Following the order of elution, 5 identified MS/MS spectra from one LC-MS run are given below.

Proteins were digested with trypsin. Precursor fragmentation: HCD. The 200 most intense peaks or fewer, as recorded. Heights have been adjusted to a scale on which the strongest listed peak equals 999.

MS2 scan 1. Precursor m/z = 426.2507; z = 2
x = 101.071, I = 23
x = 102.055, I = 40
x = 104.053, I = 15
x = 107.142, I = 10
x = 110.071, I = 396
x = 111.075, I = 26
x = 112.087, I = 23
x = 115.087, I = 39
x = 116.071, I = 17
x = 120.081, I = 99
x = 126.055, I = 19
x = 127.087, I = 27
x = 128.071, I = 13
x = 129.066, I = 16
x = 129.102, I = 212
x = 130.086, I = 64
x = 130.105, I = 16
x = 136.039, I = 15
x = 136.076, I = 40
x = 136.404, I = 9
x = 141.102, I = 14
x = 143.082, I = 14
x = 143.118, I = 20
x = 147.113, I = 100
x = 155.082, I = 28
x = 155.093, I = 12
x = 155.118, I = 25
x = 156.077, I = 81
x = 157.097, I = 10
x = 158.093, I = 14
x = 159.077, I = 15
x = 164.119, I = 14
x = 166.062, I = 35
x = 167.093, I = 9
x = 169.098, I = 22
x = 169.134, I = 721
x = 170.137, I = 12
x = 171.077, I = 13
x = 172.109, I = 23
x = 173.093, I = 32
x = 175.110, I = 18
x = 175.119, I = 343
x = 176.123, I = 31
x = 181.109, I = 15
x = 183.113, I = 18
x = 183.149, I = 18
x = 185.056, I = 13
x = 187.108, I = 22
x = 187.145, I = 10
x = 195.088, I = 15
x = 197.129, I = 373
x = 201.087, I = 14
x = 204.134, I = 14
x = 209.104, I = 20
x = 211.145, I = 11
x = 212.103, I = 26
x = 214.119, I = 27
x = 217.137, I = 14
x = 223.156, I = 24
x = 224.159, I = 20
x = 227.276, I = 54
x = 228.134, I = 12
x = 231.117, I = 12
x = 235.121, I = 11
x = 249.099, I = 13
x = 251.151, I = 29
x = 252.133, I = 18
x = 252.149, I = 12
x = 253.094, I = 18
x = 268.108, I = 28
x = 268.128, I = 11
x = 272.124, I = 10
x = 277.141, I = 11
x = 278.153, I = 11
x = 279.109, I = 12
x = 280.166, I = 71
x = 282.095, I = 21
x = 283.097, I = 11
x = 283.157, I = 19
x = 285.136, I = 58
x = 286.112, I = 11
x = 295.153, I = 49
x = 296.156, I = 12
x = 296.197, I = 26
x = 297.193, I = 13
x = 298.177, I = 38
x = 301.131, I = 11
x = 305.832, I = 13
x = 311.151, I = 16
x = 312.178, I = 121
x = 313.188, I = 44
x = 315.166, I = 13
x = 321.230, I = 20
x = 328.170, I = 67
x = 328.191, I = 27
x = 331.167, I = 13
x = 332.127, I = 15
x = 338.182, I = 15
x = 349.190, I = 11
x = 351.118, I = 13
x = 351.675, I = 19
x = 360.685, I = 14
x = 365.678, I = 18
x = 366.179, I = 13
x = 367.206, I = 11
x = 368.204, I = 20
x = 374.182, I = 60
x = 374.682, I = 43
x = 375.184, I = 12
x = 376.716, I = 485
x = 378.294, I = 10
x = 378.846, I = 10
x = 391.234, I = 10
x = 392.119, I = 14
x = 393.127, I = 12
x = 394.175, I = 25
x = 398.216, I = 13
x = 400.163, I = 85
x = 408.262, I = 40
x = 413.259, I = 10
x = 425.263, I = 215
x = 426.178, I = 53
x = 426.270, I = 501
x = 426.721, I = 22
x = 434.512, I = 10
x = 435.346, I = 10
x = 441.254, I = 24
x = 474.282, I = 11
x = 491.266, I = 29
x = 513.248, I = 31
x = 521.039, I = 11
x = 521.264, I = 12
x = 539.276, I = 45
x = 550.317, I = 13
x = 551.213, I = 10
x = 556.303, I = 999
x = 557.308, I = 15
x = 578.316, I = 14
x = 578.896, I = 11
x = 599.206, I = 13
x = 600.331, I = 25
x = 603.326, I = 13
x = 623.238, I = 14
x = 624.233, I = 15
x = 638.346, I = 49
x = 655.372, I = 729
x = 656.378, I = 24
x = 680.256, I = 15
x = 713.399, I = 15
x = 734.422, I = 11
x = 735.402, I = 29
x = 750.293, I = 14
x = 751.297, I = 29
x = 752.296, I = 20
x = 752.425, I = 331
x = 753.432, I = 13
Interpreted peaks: 175.119 y1; 312.178 y2; 556.303 y4; 655.372 y5; 328.191 y5^2; 752.425 y6; 376.716 y6^2; 197.129 b2; 296.197 b3; 158.093 y1-NH3; 295.153 y2-NH3; 539.276 y4-NH3; 638.346 y5-NH3; 735.402 y6-NH3; 368.204 y6-NH3^2; 169.134 a2; 223.156 int IH-CO; 231.117 int VM; 251.151 int IH; 328.170 int PVM; 441.254 int PVMI; 578.316 int PVMIH; 104.053 M immonium; 110.071 H immonium; 112.087 R-NH3 immonium; 111.075 H immonium isotope; 170.137 a2 isotope; 176.123 y1 isotope; 296.156 y2-NH3 isotope; 557.308 y4 isotope; 656.378 y5 isotope; 753.432 y6 isotope
Ranked matches:
- VPVMIHR [near certain, 98%]
Mods: none

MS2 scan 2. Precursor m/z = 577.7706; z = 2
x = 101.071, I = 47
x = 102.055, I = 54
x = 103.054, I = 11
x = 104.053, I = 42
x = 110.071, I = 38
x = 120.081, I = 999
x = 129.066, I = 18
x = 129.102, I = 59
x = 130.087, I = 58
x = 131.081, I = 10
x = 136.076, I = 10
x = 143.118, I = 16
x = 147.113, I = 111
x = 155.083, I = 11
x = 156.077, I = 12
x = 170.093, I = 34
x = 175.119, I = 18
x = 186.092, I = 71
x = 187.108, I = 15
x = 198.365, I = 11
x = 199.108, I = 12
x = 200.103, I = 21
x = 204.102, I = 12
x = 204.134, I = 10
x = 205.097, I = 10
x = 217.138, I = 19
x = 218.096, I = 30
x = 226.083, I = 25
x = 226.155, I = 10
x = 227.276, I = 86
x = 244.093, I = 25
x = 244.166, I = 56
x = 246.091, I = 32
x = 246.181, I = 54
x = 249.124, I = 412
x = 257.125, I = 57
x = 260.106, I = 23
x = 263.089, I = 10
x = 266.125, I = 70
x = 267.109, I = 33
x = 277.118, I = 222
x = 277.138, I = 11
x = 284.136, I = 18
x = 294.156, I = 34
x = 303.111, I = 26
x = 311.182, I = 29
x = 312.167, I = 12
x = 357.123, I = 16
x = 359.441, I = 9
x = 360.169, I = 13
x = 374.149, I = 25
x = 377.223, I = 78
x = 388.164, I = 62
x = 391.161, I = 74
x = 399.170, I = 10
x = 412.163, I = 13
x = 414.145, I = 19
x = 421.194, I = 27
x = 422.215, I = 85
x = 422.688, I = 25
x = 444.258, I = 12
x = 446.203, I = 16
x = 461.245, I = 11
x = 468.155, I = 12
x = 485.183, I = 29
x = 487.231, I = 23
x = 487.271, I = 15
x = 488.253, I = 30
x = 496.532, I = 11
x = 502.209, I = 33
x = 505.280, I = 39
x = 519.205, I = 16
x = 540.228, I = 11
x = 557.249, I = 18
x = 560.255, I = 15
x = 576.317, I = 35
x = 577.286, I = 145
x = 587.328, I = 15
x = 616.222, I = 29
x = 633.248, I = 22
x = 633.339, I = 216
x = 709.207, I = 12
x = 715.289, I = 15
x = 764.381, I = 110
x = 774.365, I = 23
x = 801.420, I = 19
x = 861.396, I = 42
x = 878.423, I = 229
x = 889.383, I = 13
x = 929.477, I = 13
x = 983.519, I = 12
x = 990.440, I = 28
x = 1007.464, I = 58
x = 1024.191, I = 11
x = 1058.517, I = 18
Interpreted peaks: 147.113 y1; 246.181 y2; 377.223 y3; 505.280 y4; 633.339 y6; 764.381 y7; 878.423 y8; 1007.464 y9; 277.118 b2; 391.161 b3; 129.102 y1-H2O; 130.087 y1-NH3; 487.271 y4-H2O; 488.253 y4-NH3; 861.396 y8-NH3; 990.440 y9-NH3; 249.124 a2; 129.066 int GA; 200.103 int AQ; 218.096 int NM-CO; 226.083 int EN-H2O; 244.093 int EN; 246.091 int NM; 257.125 int GAQ; 260.106 int QM; 303.111 int NMG; 374.149 int NMGA; 388.164 int MGAQ; 101.071 Q immonium; 102.055 E immonium; 104.053 M immonium; 120.081 F immonium
Ranked matches:
- FENMGAQMVK [near certain, 99%]
Mods: none

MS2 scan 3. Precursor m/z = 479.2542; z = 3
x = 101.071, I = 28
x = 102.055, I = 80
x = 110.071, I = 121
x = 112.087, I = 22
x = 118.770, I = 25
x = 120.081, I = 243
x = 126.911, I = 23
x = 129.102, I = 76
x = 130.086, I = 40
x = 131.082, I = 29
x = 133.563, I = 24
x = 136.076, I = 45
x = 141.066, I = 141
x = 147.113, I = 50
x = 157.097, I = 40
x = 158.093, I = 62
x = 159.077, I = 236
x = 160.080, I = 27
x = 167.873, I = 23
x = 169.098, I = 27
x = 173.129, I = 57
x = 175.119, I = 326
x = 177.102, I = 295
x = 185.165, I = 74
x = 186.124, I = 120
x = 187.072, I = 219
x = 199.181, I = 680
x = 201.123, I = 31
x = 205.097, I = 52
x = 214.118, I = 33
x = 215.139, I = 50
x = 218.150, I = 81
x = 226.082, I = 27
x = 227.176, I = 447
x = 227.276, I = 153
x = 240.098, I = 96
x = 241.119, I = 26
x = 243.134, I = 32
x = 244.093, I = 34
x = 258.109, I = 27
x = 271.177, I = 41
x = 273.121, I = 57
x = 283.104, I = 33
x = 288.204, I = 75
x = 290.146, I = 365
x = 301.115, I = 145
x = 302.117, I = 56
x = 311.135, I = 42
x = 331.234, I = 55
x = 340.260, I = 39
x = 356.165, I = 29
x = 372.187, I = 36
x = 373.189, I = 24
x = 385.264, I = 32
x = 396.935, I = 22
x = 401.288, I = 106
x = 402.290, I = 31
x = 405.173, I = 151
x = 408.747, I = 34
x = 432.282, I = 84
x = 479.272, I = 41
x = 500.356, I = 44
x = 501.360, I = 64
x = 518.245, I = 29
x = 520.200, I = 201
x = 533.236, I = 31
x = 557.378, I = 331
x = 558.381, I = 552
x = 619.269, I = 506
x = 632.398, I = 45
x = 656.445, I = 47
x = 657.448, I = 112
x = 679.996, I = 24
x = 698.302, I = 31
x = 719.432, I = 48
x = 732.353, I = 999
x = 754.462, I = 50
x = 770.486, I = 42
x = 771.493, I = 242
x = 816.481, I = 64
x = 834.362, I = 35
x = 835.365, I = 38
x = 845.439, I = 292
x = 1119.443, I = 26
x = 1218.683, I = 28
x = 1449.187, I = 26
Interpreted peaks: 147.113 y1; 218.150 y2; 331.234 y3; 432.282 y4; 632.398 y6; 719.432 y7; 816.481 y8; 408.747 y8^2; 205.097 b2; 533.236 b5; 129.102 y1-H2O; 130.086 y1-NH3; 201.123 y2-NH3; 177.102 a2; 101.071 Q immonium; 102.055 E immonium; 120.081 F immonium
Ranked matches:
- GFEQASPSTVTLAK [very likely, 90%]
Mods: none
Looks chimeric with: ILLVDDDR, 2+, precursor 479.76. Ions: 175.119 y1; 227.176 b2; 290.146 y2; 340.260 b3; 405.173 y3; 520.200 y4; 619.269 y5; 732.353 y6; 845.439 y7

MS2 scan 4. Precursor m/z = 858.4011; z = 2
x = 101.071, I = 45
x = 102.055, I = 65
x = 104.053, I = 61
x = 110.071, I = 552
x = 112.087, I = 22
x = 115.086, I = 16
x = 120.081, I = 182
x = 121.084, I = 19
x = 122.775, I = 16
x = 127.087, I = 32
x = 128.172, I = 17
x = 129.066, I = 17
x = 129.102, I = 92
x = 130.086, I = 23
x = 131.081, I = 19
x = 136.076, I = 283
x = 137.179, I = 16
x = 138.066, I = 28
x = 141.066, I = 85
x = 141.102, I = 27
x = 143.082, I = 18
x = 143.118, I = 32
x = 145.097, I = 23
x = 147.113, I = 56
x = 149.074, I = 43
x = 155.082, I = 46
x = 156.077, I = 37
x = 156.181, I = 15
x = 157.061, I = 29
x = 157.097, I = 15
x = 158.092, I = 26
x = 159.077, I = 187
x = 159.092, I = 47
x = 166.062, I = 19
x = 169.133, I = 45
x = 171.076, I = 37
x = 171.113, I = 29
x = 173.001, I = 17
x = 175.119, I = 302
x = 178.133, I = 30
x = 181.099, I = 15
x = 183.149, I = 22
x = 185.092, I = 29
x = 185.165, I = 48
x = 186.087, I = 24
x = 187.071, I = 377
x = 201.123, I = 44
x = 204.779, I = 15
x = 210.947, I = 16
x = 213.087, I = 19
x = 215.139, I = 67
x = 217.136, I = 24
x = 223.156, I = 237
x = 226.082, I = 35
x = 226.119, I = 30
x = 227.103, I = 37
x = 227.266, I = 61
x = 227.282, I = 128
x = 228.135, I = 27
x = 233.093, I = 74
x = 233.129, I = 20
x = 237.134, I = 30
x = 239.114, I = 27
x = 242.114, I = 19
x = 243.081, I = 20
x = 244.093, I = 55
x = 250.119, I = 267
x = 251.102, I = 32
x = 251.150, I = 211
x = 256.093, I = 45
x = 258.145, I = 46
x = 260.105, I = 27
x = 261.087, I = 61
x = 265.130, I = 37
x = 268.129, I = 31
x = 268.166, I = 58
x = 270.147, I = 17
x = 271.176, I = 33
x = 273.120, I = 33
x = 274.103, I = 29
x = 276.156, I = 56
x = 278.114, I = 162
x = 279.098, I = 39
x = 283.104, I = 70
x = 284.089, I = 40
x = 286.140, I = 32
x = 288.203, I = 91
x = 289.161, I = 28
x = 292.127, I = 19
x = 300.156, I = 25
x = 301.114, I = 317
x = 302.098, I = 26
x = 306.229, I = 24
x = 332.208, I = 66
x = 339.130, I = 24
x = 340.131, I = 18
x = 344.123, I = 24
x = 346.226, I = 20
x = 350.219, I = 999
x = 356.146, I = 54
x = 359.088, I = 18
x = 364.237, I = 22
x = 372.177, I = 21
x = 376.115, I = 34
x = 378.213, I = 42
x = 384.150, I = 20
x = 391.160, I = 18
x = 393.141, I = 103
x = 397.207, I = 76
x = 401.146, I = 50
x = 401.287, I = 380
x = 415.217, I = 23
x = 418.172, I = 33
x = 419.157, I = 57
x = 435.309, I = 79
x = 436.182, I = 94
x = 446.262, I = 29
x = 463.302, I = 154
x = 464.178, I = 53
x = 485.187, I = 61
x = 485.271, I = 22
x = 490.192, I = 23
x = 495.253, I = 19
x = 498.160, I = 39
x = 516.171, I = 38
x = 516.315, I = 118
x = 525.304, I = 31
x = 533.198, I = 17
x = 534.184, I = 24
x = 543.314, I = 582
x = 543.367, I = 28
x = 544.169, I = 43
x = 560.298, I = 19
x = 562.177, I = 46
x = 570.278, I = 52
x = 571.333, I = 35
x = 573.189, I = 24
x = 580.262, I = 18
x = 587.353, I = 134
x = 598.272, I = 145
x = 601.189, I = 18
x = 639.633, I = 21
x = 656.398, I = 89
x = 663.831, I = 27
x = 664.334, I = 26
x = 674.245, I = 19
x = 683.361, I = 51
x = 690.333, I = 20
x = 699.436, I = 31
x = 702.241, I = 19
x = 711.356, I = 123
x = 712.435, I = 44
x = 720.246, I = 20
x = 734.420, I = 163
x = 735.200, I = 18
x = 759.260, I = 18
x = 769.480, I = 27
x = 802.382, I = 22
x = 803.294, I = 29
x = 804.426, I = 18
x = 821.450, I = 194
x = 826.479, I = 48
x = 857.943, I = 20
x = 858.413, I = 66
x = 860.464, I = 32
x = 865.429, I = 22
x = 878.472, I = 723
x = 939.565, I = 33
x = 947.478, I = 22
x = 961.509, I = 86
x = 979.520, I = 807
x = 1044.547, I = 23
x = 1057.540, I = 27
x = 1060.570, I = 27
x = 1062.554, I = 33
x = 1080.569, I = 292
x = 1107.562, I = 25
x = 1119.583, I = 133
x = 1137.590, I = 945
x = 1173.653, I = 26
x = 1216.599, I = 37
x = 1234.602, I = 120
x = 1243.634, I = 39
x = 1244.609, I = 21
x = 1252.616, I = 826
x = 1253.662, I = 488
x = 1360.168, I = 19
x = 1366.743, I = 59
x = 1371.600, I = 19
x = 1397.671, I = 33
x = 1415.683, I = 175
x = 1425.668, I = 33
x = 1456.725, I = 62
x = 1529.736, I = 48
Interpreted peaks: 175.119 y1; 288.203 y2; 401.287 y3; 516.315 y4; 587.353 y5; 734.420 y6; 821.450 y7; 878.472 y8; 979.520 y9; 1080.569 y10; 1137.590 y11; 1252.616 y12; 1415.683 y13; 1529.736 y14; 187.071 b2; 301.114 b3; 464.178 b4; 158.092 y1-NH3; 271.176 y2-NH3; 804.426 y7-NH3; 860.464 y8-H2O; 961.509 y9-H2O; 1062.554 y10-H2O; 1119.583 y11-H2O; 560.298 y11-H2O^2; 1234.602 y12-H2O; 1397.671 y13-H2O; 283.104 b3-H2O; 284.089 b3-NH3; 562.177 b5-NH3; 720.246 b7-NH3; 159.077 a2; 273.120 a3; 436.182 a4; 226.082 int EN-H2O; 244.093 int EN; 250.119 int NY-CO; 251.102 int YD-CO; 256.093 int DGT-H2O; 274.103 int DGT; 278.114 int NY; 279.098 int YD; 292.127 int GSF; 300.156 int ADL; 393.141 int NYD; 102.055 E immonium; 112.087 R-NH3 immonium; 120.081 F immonium; 136.076 Y immonium; 121.084 F immonium isotope
Ranked matches:
- GENYDGTTGSFADLLR [near certain, 99%]
Mods: none
Looks chimeric with: LVHIPEEELLPGLEK, 2+, precursor 858.49. Ions: 147.113 y1; 276.156 y2; 350.219 b3; 446.262 y4; 463.302 b4; 543.314 y5; 656.398 y6; 769.480 y7; 947.478 b8; 1060.570 b9; 1173.653 b10; 1253.662 y11; 1366.743 y12

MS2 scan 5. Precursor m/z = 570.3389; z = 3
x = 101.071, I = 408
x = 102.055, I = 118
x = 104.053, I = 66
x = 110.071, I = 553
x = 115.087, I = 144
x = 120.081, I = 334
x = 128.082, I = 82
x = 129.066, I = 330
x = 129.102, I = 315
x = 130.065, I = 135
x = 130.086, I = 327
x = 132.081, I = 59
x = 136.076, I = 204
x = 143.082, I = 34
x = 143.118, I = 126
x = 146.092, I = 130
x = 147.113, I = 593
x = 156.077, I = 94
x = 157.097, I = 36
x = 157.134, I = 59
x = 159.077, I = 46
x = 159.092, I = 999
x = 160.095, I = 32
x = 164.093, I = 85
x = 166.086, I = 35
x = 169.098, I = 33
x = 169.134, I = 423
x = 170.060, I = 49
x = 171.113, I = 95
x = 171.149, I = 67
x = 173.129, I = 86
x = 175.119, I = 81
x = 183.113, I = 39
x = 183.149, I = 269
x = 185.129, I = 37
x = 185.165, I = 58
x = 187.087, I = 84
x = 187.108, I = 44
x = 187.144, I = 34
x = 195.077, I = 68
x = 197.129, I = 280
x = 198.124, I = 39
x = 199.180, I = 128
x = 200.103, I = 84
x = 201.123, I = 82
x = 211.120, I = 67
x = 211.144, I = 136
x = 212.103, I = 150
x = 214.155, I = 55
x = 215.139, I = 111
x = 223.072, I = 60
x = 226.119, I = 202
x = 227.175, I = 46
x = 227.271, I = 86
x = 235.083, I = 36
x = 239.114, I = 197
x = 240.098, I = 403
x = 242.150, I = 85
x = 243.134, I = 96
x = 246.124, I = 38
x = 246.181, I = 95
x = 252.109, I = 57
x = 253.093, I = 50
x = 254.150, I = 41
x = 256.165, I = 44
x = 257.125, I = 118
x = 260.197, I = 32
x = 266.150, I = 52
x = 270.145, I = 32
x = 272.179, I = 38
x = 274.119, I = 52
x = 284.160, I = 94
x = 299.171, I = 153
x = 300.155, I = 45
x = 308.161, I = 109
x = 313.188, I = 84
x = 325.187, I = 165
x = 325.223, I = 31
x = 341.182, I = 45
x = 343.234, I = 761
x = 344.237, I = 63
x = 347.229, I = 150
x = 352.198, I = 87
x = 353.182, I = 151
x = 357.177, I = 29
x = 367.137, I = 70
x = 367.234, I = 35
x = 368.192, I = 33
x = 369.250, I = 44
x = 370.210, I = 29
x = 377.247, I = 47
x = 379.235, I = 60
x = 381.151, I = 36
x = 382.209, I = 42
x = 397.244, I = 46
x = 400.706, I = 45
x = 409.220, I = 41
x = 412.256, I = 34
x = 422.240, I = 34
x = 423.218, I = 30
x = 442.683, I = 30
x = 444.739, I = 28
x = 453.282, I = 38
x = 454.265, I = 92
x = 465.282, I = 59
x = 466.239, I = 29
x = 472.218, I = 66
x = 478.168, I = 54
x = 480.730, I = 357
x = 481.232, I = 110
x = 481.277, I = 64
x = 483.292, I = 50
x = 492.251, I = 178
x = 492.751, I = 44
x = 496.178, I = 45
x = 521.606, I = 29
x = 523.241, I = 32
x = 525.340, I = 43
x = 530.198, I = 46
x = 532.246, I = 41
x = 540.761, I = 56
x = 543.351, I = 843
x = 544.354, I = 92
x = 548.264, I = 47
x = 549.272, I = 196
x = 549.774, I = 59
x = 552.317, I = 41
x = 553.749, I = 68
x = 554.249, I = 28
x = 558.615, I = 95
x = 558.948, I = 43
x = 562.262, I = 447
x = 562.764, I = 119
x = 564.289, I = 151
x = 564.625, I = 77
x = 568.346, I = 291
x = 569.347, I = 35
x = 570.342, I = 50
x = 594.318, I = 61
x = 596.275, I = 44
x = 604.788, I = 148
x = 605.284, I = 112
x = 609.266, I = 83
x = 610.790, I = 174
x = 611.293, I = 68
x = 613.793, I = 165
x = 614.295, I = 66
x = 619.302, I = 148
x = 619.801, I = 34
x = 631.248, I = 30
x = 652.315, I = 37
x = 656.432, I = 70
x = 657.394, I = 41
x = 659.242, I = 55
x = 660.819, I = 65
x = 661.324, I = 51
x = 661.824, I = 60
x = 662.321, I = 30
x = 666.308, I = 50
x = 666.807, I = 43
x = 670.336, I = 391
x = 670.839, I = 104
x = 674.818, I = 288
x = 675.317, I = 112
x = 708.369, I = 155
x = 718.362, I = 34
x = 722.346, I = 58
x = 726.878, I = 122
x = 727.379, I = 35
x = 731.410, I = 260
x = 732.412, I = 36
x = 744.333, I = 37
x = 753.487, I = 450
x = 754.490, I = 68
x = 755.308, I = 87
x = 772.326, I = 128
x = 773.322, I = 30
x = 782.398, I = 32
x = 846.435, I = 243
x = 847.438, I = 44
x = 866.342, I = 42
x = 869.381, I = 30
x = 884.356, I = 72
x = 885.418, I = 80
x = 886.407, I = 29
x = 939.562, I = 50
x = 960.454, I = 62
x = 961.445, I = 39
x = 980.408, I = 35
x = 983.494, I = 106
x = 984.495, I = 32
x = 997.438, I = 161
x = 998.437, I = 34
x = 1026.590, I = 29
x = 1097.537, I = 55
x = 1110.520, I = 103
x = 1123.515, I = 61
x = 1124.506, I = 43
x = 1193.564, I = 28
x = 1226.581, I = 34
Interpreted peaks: 147.113 y1; 260.197 y2; 347.229 y3; 543.351 y5; 272.179 y5^2; 656.432 y6; 753.487 y7; 377.247 y7^2; 939.562 y8; 1026.590 y9; 171.113 b2; 299.171 b3; 412.256 b4; 483.292 b5; 129.102 y1-H2O; 130.086 y1-NH3; 215.139 y4-NH3^2; 525.340 y5-H2O; 465.282 b5-H2O; 552.317 b6-H2O; 143.118 a2; 570.342 precursor^3; 266.150 int PVS-H2O; 284.160 int PVS; 313.188 int AQL; 397.244 int IPVS; 101.071 Q immonium; 159.092 W immonium; 160.095 W immonium isotope; 544.354 y5 isotope; 754.490 y7 isotope
Ranked matches:
- VAQLASLSWPIPVSLK [very likely, 90%]
Mods: none